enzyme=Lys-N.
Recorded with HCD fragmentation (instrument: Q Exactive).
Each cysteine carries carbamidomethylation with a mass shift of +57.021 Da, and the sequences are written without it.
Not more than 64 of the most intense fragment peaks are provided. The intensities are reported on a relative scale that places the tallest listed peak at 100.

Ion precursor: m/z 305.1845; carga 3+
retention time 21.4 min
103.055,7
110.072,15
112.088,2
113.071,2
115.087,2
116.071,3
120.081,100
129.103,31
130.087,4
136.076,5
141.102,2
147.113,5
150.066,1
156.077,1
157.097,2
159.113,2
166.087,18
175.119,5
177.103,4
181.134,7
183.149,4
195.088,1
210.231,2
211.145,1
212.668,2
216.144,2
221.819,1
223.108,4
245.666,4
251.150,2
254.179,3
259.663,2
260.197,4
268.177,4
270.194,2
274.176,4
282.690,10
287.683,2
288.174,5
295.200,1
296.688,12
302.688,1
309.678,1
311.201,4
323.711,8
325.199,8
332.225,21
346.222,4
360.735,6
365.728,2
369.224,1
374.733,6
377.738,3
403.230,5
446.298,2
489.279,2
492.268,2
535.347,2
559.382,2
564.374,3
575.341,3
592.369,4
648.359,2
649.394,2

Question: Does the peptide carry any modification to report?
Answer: The answer is no.

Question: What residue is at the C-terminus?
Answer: Phenylalanine (F).

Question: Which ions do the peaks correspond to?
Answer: 166.087 y1; 223.108 y2; 535.347 b4; 268.177 b4^2; 592.369 b5; 296.688 b5^2; 346.222 b6^2; 374.733 b7^2; 259.663 b4-17^2; 575.341 b5-17; 287.683 b5-18^2; 288.174 b5-17^2; 365.728 b7-18^2; 564.374 a5; 129.103 GV-28 internal; 157.097 GV internal; 195.088 HG internal; 251.150 IH internal; 270.194 RI internal; 110.072 H immonium; 112.088 R-17 immonium; 120.081 F immonium

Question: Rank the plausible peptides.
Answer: KRIHGVGF (99%)

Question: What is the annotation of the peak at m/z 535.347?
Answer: The signal at m/z 535.347 corresponds to b4, namely the first 4 residues (KRIH), charge 1+.

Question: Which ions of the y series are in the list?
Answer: y1 and y2.